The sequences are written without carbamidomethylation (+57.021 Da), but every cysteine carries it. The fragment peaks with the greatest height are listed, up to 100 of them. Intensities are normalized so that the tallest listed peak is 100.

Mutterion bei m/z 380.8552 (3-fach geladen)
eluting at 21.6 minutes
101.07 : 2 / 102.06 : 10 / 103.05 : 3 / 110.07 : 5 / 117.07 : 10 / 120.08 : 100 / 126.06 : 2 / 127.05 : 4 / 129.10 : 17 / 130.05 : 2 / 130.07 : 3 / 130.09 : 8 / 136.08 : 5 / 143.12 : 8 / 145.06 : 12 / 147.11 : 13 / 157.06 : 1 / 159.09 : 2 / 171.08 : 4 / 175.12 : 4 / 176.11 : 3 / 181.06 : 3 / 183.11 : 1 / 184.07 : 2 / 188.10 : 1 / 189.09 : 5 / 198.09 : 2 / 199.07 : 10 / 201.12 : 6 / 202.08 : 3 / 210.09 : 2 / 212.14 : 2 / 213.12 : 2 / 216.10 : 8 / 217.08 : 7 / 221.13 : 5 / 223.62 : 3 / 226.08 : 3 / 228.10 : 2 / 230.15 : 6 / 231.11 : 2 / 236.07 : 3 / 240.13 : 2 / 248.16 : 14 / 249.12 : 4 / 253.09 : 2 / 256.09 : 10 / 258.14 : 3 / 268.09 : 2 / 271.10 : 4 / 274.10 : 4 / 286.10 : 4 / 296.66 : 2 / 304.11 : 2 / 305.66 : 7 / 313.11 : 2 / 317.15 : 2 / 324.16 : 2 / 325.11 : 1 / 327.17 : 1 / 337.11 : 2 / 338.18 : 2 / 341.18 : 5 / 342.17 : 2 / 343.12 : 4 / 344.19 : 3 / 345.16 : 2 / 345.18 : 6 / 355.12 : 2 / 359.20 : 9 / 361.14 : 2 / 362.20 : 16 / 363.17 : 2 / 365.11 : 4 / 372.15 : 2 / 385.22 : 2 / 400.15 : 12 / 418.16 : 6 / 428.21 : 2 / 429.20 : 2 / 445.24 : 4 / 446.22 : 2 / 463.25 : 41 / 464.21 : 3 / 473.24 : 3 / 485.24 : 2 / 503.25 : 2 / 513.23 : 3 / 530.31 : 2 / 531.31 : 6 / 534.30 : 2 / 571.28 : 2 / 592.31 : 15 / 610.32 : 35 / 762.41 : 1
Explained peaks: 147.11 -> y1 +K | 248.16 -> y2 +T | 362.20 -> y3 +N | 463.25 -> y4 +T | 610.32 -> y5 +F | 305.66 -> y5(2+) | 145.06 -> b2 +GS | 274.10 -> b3 +E | 361.14 -> b4 +S | 418.16 -> b5 +G | 129.10 -> y1-H2O | 130.09 -> y1-NH3 | 230.15 -> y2-H2O | 344.19 -> y3-H2O | 345.18 -> y3-NH3 | 445.24 -> y4-H2O | 446.22 -> y4-NH3 | 223.62 -> y4-NH3(2+) | 592.31 -> y5-H2O | 296.66 -> y5-H2O(2+) | 762.41 -> y7-H2O | 127.05 -> b2-H2O | 256.09 -> b3-H2O | 343.12 -> b4-H2O | 400.15 -> b5-H2O | 513.23 -> b6-H2O | 117.07 -> a2 | 188.10 -> int TN-CO | 189.09 -> int SE-CO | 198.09 -> int TN-H2O | 199.07 -> int SE-H2O | 216.10 -> int TN | 217.08 -> int SE | 221.13 -> int FT-CO | 231.11 -> int FT-H2O | 240.13 -> int SGI-H2O | 249.12 -> int FT | 258.14 -> int SGI | 286.10 -> int SES-H2O | 304.11 -> int SES | 317.15 -> int TNT | 345.16 -> int FTN-H2O | 363.17 -> int FTN | 464.21 -> int FTNT | 102.06 -> Imm-E | 120.08 -> Imm-F
Candidate: GSESGIFTNTK
Match confidence: almost certain, 99%
Could also be: none in contention
Mods: none
Elemental formula: C48H77N13O19
Theoretical neutral mass: 1139.5459 Da
Precursor error: -1.8 ppm
Bonds covered: 9 of 10
Protein: Fibrinogen alpha chain (FGA, P02671)

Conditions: Species: Homo sapiens. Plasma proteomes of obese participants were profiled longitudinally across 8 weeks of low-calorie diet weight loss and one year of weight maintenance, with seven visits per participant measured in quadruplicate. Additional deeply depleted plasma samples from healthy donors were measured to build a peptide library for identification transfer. Sample conditions: material: blood plasma; clinical group: obesity; extract: undepleted plasma digest. Digested with trypsin. The spectra were recorded with HCD fragmentation.